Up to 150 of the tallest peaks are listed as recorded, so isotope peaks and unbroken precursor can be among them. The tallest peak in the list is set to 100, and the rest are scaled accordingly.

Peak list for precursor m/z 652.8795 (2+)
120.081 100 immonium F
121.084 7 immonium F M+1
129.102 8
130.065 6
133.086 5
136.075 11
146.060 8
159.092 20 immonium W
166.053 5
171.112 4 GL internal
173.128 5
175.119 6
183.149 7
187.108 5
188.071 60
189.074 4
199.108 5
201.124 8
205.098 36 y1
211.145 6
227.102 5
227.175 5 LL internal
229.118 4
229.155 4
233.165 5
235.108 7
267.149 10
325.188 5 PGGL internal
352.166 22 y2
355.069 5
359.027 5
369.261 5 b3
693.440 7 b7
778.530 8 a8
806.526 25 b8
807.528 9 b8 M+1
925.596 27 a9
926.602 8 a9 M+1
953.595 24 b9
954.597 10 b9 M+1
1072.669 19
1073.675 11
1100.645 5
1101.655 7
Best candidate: VLRPGGLLFFW (prob. 99%)
Precursor error: +0.3 ppm
Cleavages seen: 5 of 10
Protein's organism: Mus musculus
Residues the ladder does not order: V1-R3, P4-L7

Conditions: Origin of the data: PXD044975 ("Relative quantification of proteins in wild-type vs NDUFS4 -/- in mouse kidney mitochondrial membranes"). The biological material was derived from Mus musculus. Conditions of this sample: material: kidney mitochondrial membranes; genotype: wild type; health: healthy; time: age 4-5 weeks. Protease used: trypsin. Measured on Q Exactive HF (HCD).